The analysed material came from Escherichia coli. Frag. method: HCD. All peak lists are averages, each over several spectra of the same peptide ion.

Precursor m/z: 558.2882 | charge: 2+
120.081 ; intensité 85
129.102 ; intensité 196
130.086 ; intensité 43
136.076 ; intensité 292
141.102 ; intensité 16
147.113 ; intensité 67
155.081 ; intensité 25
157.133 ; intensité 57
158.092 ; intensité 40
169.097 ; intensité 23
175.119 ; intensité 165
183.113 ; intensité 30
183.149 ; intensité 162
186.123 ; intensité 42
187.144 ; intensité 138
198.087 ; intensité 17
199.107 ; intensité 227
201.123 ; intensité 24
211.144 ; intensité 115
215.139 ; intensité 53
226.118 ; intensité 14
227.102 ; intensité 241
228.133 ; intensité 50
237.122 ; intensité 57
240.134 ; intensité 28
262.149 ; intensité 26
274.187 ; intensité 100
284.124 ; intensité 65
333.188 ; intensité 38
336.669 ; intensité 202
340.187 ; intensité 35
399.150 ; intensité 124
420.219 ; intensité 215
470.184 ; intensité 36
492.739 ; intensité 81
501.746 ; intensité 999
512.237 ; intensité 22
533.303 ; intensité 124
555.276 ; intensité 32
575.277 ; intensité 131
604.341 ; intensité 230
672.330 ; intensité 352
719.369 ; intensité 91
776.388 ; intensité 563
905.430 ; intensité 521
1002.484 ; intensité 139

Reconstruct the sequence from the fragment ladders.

The precursor ion at m/z 558.2882 carries charge 2+, so its neutral mass is 1114.562 Da.

y series, read from the C-terminus, beginning at water plus a proton (19.018):
y1 175.119: +156.101 = R
y2 262.149: +87.030 = S
y3 333.188: +71.039 = A
y4 420.219: +87.031 = S
y5 533.303: +113.084 = L/I
y6 604.341: +71.038 = A
y7 719.369: +115.028 = D
y8 776.388: +57.019 = G
y9 905.430: +129.042 = E
y10 1002.484: +97.054 = P
The whole peptide (MH+) lies 113.09 above the last y ion, matching L/I

In the b series, reading runs from the N-terminus and begins at a proton (1.007):
b2 211.144: +210.137 = a gap that fits L/I + P (order open)
b3 340.187: +129.043 = E
b5 512.237: +172.050 = a gap that fits D + G (order open)

Answer: the peptide is LPEGDAISASR, with calculated mass 1114.562 Da. Telling L from I takes more than these masses.

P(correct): 99%
Ion assignments: y1-NH3 = 158.09 | y1 = 175.12 | internal IS-H2O = 183.11 | a2 = 183.15 | internal PE-CO = 199.11 | internal IS = 201.12 | b2 = 211.14 | internal PE = 227.10 | y2 = 262.15 | internal PEG = 284.12 | y3 = 333.19 | b3 = 340.19 | internal PEGD = 399.15 | y4 = 420.22 | internal PEGDA = 470.18 | y10-H2O++ = 492.74 | y10++ = 501.75 | b5 = 512.24 | y5 = 533.30 | y6 = 604.34 | y7 = 719.37 | y8 = 776.39 | y9 = 905.43 | y10 = 1002.48